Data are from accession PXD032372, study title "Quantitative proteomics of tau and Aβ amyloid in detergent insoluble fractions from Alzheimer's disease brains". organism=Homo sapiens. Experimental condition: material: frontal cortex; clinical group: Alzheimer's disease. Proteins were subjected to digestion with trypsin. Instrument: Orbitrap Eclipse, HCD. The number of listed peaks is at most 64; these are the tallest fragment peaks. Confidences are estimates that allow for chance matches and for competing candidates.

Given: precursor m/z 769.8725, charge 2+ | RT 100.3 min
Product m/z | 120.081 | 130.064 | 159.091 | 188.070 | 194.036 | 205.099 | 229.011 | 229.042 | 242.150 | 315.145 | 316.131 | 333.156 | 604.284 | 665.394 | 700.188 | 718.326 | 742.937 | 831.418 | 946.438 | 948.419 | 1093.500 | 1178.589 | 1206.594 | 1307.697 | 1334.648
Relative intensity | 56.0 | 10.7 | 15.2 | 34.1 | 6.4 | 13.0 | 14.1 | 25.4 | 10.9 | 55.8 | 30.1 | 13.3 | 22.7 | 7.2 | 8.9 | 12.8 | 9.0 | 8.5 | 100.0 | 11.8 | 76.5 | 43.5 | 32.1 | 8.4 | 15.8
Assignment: GRFQDNLDFIQW [very strong]
Formula: C71H99N19O20 | Monoisotopic mass: 1537.7314 Da | Mass error: -0.6 ppm | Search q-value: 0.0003 | Neutral mass: 1537.730 Da | Termini: one end was not made by the enzyme | Order not shown by the fragments: G1-D5
Fragment assignments:
| m/z | ion |
|---|---|
| 120.081 | imm(F) |
| 159.091 | imm(W) |
| 205.099 | y1 |
| 242.150 | IQ internal |
| 315.145 | y2-18 |
| 316.131 | y2-17 |
| 333.156 | y2 |
| 604.284 | b5 |
| 718.326 | b6 |
| 831.418 | b7 |
| 946.438 | b8 |
| 1093.500 | b9 |
| 1178.589 | a10 |
| 1206.594 | b10 |
| 1334.648 | b11 |